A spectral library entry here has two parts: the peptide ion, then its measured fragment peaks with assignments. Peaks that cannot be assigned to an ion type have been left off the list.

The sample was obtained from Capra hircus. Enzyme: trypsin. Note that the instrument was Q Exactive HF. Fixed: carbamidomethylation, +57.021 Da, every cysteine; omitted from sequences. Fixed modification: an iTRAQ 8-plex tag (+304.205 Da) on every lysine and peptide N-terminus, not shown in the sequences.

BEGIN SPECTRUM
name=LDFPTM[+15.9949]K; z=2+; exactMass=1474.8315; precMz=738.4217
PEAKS
305.209 / 20 intact tag; 390.298 / 7 a_1; 418.293 / 34 b_1; 451.315 / 16 y_1;
533.320 / 100 b_2; 534.348 / 10 y_2-CH4SO; 635.395 / 6 y_3-CH4SO; 652.395 / 25 a_3;
680.388 / 33 b_3; 706.424 / 10 precursor-CH4SO++; 732.452 / 30 y_4-CH4SO; 777.445 / 3 b_4;
796.447 / 6 y_4; 860.479 / 5 b_5-H2O; 878.491 / 3 b_5; 879.522 / 17 y_5-CH4SO;
943.519 / 5 y_5; 961.523 / 2 b_6-CH4SO; 994.551 / 8 y_6-CH4SO
END SPECTRUM
Match probability: 99%

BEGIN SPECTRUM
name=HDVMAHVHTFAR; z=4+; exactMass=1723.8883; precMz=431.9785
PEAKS
104.053 / 3 Imm-M; 110.071 / 100 Imm-H; 112.087 / 1 Imm-R-NH3; 158.092 / 2 y_1-NH3;
175.119 / 10 y_1; 181.108 / 3 int(AH-CO); 187.108 / 5 int(DV-CO); 209.103 / 3 int(AH);
209.140 / 4 int(HV-CO); 211.119 / 2 y_5+++; 215.102 / 2 int(DV); 221.130 / 2 int(TF-CO);
221.638 / 8 b_1++; 229.129 / 2 y_2-NH3; 237.135 / 4 int(HV); 239.114 / 2 int(HT);
246.156 / 2 y_2; 249.123 / 1 int(TF); 270.147 / 1 b_2-H2O++; 279.151 / 14 b_2++;
305.209 / 2 intact tag; 307.163 / 2 y_5-H2O++; 308.171 / 1 int(AHV); 316.170 / 1 y_5++;
328.685 / 7 b_3++; 340.145 / 4 int(MAH); 346.141 / 1 int(DVM); 393.224 / 3 y_3;
394.206 / 2 b_4++; 442.266 / 3 b_1; 494.273 / 8 y_4; 557.296 / 4 b_2;
613.320 / 3 y_5-H2O; 614.309 / 1 y_5-NH3; 631.329 / 11 y_5; 656.361 / 2 b_3;
730.399 / 6 y_6; 787.408 / 4 b_4; 858.435 / 3 b_5; 867.453 / 1 y_7;
938.490 / 2 y_8; 1069.546 / 2 y_9
END SPECTRUM
Match probability: 99%